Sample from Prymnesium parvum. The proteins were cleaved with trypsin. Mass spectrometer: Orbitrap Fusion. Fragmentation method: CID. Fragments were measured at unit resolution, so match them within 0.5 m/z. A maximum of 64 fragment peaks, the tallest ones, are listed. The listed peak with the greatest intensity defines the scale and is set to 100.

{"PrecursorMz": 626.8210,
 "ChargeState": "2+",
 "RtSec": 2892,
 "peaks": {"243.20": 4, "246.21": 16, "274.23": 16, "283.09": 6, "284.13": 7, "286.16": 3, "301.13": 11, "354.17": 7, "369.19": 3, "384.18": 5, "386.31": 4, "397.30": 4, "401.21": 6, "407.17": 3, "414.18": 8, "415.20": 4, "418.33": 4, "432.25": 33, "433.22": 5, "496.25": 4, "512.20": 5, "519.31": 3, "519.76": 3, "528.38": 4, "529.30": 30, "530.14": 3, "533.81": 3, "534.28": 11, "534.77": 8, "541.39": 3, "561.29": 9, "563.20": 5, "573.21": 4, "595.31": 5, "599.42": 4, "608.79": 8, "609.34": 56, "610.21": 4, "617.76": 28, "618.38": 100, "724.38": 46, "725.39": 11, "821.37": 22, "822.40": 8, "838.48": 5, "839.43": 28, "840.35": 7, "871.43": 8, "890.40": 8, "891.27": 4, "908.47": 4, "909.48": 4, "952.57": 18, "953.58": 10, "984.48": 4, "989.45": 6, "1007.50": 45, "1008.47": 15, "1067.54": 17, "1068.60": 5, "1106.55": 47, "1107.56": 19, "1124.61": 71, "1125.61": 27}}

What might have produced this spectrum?
#1 KGDIDYESVVK | almost certain, 99%

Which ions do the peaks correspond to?
246.21 y2+, 283.09 b3-H2O+, 284.13 b3-NH3+, 301.13 b3+, 386.31 a4+, 397.30 b4-NH3+, 414.18 b4+, 432.25 y4+, 433.22 y4+ iso1, 512.20 b5-NH3+, 529.30 b5+, 530.14 b5+ iso1, 534.28 y9++, 561.29 y5+, 617.76 precursor-H2O++, 724.38 y6+, 725.39 y6+ iso1, 821.37 b7+, 839.43 y7+, 840.35 y7+ iso1, 890.40 b8-H2O+, 891.27 b8-H2O+ iso1, 908.47 b8+, 952.57 y8+, 953.58 y8+ iso1, 989.45 b9-H2O+, 1007.50 b9+, 1008.47 b9+ iso1, 1067.54 y9+, 1068.60 y9+ iso1, 1106.55 b10+, 1124.61 y10+, 1125.61 y10+ iso1